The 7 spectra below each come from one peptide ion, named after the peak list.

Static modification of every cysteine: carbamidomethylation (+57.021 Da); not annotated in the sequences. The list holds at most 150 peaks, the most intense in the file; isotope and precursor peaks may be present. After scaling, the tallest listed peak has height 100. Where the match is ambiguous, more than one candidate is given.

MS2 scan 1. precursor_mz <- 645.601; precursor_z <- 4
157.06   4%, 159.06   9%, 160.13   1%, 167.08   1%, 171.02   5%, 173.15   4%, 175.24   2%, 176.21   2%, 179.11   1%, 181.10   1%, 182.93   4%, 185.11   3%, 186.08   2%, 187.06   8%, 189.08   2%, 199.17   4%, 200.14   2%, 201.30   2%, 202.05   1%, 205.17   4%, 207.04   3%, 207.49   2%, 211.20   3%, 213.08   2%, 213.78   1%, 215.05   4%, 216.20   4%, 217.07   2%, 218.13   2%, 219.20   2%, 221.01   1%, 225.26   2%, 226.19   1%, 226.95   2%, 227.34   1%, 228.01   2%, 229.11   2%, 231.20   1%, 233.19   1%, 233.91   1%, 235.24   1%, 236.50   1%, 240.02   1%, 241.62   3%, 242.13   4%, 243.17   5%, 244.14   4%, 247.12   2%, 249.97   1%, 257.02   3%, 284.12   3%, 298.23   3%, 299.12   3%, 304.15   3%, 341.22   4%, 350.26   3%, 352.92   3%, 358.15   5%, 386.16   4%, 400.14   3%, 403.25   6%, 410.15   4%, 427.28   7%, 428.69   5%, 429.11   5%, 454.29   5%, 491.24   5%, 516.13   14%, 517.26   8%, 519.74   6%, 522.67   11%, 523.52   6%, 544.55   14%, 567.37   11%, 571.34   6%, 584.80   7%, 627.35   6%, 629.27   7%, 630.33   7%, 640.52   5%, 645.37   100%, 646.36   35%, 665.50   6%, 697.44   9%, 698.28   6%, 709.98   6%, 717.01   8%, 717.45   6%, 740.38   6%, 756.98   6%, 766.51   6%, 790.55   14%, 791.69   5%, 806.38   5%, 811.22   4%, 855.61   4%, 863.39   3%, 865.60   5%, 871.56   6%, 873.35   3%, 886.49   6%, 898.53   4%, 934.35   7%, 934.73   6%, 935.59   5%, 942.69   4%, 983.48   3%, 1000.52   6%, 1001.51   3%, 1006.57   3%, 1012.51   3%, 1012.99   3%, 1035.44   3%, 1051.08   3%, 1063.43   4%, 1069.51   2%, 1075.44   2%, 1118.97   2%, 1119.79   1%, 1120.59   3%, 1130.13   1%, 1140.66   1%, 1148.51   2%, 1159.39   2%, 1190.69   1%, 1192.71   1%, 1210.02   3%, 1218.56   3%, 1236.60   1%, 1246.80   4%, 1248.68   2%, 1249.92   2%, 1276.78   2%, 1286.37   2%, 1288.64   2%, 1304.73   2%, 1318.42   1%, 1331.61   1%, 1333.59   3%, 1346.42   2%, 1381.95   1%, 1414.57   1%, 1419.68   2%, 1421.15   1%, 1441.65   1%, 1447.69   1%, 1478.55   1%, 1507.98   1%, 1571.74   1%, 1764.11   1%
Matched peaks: y3^2 (159.06), b3^2 (171.02), y2-18 (242.13), b3 (341.22), b4 (454.29), y5 (516.13), b16-17^3 or b16-18^3 (567.37), b17^3 (627.35), y6 (629.27), b6 (697.44), b13^2 (709.98), y14^2 (717.01), y15^2 (790.55), y8 (863.39), y17^2 (898.53), y9 (934.35), b9 (1000.52), b9 isotope (1001.51), y19^2 (1006.57), y20^2 (1063.43), a11 (1218.56), y12 (1276.78), y13 (1333.59), y14-18 (1414.57)
Peptide candidates:
#1 RAILNESSEFVGDKVAYALAQGLK	firm, 99%
Formula: C115H187N31O36

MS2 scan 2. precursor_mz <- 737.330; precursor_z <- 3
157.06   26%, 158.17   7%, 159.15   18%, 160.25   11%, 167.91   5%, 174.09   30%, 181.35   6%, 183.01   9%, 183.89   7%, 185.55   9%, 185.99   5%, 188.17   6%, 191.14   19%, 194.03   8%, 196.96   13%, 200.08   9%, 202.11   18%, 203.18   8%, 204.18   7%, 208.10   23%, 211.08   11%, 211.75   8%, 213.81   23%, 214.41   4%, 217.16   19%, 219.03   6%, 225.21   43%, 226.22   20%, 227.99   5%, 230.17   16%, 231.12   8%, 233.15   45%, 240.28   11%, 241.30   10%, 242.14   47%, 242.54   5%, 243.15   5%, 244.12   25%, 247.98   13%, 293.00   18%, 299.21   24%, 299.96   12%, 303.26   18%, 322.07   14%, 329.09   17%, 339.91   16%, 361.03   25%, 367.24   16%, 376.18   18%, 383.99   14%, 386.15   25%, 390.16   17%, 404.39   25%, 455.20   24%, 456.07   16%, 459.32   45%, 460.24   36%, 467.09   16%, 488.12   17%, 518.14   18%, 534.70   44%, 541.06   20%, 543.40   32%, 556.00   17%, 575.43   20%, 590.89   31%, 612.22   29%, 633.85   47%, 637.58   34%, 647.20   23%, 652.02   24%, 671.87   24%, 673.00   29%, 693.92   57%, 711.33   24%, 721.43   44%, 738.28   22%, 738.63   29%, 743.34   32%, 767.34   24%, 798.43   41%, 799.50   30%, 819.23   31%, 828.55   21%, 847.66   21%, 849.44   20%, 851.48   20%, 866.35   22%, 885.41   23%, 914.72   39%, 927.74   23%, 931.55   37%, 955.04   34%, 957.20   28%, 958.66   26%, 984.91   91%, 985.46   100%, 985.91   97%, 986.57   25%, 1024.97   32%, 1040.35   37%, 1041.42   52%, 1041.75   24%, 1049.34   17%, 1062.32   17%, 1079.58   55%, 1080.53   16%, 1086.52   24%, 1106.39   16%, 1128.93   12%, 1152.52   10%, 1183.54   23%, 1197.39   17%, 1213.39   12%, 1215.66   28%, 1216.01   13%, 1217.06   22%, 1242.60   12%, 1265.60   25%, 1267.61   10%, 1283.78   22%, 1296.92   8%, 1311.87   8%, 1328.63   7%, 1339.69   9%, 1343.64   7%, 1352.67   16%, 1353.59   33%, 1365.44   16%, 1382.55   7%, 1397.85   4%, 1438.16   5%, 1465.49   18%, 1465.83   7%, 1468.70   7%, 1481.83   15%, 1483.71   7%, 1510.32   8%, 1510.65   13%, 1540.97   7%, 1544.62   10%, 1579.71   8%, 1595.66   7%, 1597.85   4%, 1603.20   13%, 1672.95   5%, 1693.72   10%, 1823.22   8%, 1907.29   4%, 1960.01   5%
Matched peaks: Imm-W (159.15), b2-17 (225.21), y4^2 (230.17), b2 (242.14), b3 (299.21), y2 (303.26), b4 (386.15), y4 (459.32), b9-18 (711.33), y6 (721.43), y15^2 (798.43), b17^2 (819.23), y8 (849.44), y20^2 (984.91), y21^2 (1049.34), y10 (1079.58), y10 isotope (1080.53), y11 (1265.60), b14-18 (1343.64), y12 (1352.67), y13 (1481.83), y15 (1595.66)
Peptide candidates:
#1 LQGSGGDGGESWDDGAFDGVRK	firm, 99%
Formula: C92H136N28O36

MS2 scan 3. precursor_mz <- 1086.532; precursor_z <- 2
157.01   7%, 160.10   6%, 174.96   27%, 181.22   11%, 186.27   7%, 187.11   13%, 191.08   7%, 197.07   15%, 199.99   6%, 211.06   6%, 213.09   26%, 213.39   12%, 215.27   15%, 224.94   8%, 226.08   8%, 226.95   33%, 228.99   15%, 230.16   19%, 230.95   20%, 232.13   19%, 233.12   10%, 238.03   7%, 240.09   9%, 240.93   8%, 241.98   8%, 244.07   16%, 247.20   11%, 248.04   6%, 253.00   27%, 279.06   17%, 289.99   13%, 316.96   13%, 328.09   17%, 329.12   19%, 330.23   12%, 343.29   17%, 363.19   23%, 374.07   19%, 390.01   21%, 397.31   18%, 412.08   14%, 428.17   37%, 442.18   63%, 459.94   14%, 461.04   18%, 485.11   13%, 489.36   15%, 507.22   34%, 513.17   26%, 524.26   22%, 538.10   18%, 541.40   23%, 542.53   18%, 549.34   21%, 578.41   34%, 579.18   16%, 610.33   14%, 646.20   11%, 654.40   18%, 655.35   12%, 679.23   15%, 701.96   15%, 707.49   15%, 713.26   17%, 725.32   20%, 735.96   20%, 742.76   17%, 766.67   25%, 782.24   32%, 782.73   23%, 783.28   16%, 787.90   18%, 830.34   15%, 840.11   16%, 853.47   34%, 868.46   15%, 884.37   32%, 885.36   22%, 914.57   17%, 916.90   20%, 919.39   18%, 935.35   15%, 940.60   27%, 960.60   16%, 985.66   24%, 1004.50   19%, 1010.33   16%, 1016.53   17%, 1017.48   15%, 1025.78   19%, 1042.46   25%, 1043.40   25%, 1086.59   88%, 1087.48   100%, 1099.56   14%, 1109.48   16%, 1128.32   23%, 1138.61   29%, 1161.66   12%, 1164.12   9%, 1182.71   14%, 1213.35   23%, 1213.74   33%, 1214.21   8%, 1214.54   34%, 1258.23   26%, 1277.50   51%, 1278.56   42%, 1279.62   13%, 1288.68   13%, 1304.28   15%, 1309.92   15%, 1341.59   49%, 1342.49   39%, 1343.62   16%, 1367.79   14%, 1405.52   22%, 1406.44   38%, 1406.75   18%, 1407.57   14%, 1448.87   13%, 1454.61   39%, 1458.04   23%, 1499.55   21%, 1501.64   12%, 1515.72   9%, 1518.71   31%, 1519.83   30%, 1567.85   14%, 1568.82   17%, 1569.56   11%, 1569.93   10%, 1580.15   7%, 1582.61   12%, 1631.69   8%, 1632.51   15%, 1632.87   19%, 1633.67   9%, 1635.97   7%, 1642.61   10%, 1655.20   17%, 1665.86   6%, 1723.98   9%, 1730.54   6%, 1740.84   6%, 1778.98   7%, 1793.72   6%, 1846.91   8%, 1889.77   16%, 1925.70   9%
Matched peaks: y1-18 (157.01), y1 (174.96), b2 (213.09), y3 (363.19), b4 (442.18), y5 (507.22), b5-17 (524.26), b5 (541.40), y6 (578.41), b6 (654.40), y7 (725.32), y8 (782.24), y9 (853.47), y10 (1016.53), b10-18 (1138.61), y12 (1277.50), y12 isotope (1278.56), y13 (1405.52), y14-17 (1501.64), y14 (1518.71), y14 isotope (1519.83), y15 (1631.69), b15 (1665.86)
Peptide candidates:
#1 VLNDVLLQNM[Oxidation]YAGFAGSMGR	firm, 99%
Formula: C94H150N26O29S2

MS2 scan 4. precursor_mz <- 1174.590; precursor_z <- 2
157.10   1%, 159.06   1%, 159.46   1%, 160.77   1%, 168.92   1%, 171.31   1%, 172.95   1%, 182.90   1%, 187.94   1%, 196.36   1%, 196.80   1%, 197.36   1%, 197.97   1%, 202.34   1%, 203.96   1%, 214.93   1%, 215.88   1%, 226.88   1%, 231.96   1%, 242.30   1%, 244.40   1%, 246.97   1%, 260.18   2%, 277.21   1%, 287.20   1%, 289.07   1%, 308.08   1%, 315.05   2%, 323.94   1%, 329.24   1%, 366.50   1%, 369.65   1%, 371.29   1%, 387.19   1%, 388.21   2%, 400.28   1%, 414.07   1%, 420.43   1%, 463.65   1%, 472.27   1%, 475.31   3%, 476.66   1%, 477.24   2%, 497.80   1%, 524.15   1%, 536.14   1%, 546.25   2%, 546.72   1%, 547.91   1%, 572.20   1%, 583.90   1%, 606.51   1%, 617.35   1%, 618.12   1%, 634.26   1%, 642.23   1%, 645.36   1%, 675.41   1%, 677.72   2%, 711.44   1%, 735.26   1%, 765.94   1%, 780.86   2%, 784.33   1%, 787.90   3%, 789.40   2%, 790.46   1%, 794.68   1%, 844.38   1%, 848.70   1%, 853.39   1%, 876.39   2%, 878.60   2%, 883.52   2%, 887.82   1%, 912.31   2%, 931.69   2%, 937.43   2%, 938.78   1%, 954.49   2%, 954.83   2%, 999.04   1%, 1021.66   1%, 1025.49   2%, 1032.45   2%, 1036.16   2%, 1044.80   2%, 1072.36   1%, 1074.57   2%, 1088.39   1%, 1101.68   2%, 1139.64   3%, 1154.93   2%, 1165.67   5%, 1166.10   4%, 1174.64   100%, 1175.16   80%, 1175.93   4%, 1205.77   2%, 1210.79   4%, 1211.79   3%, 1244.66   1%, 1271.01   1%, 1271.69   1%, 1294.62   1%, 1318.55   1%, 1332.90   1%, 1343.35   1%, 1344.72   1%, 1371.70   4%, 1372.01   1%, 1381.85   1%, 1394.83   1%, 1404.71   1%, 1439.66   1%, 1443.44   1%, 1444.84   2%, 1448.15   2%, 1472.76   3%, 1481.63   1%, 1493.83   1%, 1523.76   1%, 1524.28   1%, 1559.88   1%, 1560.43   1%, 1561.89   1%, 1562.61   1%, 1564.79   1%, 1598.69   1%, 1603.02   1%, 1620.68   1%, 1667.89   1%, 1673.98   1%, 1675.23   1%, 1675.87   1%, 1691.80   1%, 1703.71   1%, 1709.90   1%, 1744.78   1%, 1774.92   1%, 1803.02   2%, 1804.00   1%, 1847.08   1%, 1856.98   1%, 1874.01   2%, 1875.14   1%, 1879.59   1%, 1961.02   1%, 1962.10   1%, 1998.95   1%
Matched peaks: b2 (231.96), y2-18 (242.30), y2 (260.18), b3 (289.07), y3 (388.21), y4 (475.31), y5 (546.25), a6 (617.35), b6 (645.36), y6 (675.41), y7 (789.40), y7 isotope (790.46), y8 (876.39), b9 (954.49), b10 (1025.49), b21^2 (1101.68), prec-18^2 (1165.67), a12 (1244.66), b13 (1371.70), b14 (1472.76), b15 (1559.88), b18 (1874.01), b18 isotope (1875.14), y18 (1961.02), y18 isotope (1962.10)
Peptide candidates:
#1 ACGVTRPVIACSVTSNEASQLK	firm, 99%
Formula: C96H166N30O34S2

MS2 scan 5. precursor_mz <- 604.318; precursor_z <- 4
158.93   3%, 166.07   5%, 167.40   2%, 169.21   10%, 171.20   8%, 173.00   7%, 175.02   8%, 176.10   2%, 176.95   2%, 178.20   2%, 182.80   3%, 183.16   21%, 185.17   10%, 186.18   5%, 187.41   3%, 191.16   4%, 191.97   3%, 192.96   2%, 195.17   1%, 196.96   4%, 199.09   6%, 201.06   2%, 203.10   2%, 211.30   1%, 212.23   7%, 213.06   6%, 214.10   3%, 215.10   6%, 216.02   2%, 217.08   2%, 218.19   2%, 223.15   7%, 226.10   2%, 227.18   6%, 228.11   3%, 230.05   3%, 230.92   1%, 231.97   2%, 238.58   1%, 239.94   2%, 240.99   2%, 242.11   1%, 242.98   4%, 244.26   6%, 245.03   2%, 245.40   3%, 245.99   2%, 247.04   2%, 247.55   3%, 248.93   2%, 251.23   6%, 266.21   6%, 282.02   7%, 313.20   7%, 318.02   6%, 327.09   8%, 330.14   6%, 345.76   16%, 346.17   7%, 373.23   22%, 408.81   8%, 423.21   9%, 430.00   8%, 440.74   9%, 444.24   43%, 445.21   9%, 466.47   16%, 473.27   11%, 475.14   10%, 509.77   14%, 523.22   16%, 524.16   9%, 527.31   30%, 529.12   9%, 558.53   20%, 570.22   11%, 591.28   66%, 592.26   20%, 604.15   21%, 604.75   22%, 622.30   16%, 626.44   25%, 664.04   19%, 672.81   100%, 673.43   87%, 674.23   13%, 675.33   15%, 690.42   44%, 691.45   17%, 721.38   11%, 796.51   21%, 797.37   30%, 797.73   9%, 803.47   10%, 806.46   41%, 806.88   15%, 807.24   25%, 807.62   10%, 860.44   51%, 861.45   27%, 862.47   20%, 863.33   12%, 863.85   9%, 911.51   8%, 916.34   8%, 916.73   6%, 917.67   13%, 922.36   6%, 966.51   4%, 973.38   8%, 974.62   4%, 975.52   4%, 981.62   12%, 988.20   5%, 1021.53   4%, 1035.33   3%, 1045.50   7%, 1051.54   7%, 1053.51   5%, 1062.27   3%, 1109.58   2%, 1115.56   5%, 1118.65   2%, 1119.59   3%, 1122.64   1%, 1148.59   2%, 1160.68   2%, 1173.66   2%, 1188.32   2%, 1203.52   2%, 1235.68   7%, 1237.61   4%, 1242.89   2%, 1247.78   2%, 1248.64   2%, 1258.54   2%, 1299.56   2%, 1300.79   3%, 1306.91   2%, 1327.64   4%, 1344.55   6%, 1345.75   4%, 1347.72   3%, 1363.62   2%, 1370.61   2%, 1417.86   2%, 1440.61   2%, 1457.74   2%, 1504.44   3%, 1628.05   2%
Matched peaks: y1 (175.02), a2 (223.15), b2 (251.23), y6^2 (345.76), y3 (373.23), b7^2 (408.81), b12^3 (430.00), y4 (444.24), y4 isotope (445.21), b9^2 (523.22), b10^2 (558.53), y5 (591.28), y5 isotope (592.26), b5 (622.30), b13-18^2 (664.04), b13^2 (672.81), y6 (690.42), y6 isotope (691.45), b14^2 (721.38), b16-18^2 (797.37), y7 (803.47), b16^2 (806.46), y8 (860.44), y8 isotope (861.45), b20^2 (1021.53), y11-18 (1109.58), b10 (1115.56), b13-17 (1327.64), b13 (1344.55), y14 (1370.61)
Peptide candidates:
#1 HIKDQPPVEAGDGPIGLVM[Oxidation]APTR	firm, 99%
Formula: C105H172N30O33S

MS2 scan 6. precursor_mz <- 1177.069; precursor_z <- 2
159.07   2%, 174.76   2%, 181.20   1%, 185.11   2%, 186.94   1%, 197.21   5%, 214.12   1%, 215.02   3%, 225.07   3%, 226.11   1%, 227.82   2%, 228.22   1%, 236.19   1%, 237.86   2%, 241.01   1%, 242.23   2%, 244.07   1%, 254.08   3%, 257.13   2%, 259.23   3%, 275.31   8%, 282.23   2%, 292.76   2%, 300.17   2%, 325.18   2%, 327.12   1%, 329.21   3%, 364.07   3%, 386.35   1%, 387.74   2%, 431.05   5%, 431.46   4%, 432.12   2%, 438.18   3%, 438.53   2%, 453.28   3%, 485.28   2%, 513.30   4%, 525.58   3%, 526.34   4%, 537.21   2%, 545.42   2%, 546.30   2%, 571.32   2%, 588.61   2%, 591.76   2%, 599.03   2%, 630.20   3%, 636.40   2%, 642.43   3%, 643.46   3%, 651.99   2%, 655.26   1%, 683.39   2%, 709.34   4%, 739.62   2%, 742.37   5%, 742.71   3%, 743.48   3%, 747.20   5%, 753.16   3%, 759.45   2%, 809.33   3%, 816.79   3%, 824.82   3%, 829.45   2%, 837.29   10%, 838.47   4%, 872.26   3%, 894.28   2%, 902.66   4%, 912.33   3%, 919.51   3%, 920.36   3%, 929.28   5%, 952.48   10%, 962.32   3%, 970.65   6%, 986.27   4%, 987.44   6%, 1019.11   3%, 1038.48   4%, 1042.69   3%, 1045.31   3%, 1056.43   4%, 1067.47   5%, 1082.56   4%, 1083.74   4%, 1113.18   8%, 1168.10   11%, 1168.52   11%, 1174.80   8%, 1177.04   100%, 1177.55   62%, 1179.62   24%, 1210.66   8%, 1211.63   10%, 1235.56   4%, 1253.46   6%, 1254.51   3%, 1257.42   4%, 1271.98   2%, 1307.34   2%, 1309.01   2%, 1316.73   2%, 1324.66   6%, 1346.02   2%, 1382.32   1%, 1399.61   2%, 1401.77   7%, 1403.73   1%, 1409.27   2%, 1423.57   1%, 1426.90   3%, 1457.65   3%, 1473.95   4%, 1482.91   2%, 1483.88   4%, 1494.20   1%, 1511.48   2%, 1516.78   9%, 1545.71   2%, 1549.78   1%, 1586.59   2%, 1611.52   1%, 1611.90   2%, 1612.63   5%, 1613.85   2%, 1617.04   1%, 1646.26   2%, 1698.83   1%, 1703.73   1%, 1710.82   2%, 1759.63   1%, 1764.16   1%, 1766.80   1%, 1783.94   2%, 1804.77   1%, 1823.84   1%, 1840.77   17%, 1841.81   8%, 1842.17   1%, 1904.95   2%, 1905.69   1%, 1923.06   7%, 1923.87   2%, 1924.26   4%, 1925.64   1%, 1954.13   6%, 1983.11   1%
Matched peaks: Imm-W (159.07), a2 (214.12), b2-17 (225.07), b2 (242.23), y2-18 (257.13), y2 (275.31), b3 (329.21), y4 (431.46), a5 (485.28), b5 (513.30), y6 (709.34), b8 (742.37), y8 (837.29), y8 isotope (838.47), y9 (952.48), y21^2 (1056.43), y10 (1067.47), b12-18 (1082.56), b12-18 isotope (1083.74), y22^2 (1113.18), prec-18^2 (1168.52), y11-18 (1235.56), y11 (1253.46), y11 isotope (1254.51), y12 (1324.66), b14 (1401.77), y14 (1482.91), b15 (1516.78), a16 (1545.71), y15 (1611.90), y17-17 (1766.80), y17 (1783.94), y18-17 (1823.84), y18 (1840.77), y18 isotope (1841.81), b19-18 (1904.95), b19-17 (1905.69), b19 (1923.06), b19 isotope (1923.87), y19 (1954.13)
Peptide candidates:
#1 KLSAIGGDEGTAWDDGAYDGVKK	firm, 99%
Formula: C102H157N27O37

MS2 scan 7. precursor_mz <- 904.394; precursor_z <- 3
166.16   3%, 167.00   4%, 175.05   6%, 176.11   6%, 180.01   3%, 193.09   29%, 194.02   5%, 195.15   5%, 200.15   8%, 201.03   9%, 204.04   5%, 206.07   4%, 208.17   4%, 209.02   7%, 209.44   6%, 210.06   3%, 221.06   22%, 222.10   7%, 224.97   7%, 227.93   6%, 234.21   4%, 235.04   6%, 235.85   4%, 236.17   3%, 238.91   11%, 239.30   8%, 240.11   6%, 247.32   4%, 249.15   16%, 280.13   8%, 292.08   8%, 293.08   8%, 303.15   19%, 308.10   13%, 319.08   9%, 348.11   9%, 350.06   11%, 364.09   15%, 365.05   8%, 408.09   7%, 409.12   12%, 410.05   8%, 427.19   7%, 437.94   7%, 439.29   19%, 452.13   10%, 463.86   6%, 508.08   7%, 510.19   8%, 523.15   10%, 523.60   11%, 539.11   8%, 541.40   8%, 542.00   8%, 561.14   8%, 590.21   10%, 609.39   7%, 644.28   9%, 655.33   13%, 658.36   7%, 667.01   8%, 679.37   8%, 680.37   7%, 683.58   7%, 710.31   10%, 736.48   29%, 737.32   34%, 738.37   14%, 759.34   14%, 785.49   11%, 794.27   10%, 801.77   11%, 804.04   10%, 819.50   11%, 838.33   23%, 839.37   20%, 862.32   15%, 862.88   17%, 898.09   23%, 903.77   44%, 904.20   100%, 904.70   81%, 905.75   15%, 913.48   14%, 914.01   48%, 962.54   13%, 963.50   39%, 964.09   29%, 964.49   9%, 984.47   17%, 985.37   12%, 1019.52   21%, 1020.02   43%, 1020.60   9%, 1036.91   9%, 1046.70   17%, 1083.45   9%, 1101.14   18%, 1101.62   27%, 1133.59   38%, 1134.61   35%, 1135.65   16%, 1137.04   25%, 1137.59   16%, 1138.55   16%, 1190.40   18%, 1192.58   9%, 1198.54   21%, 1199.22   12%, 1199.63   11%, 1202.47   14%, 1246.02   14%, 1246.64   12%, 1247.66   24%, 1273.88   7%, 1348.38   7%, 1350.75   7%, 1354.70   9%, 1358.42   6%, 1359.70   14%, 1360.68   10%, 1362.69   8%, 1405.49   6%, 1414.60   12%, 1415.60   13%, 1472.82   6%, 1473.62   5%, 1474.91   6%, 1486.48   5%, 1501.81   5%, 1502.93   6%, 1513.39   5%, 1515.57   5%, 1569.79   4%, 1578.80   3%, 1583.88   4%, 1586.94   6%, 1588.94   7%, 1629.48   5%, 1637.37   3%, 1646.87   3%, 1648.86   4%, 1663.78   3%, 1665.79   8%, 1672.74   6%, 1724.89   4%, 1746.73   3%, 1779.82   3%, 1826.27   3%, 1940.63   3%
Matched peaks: a2 (193.09), b2 (221.06), y3 (439.29), b9^2 (541.40), b11^2 (679.37), y6 (736.48), y8 (984.47), y8 isotope (985.37), b18^2 (1036.91), y9 (1083.45), b20^2 (1137.04), y10 (1198.54), y21^2 (1246.02), y12 (1354.70), b12 (1414.60), b12 isotope (1415.60), y13 (1501.81)
Peptide candidates:
#1 GYLYDGDHCEFGVDVTM[Oxidation]PSLYEK	firm, 99%
Formula: C120H171N27O41S2

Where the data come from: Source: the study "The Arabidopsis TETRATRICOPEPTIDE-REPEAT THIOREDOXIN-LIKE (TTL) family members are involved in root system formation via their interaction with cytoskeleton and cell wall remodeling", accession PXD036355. Sample source (organism): Arabidopsis thaliana. Proteins were digested with trypsin. Acquisition instrument: Orbitrap Fusion. Fragment tolerance: 0.5 m/z.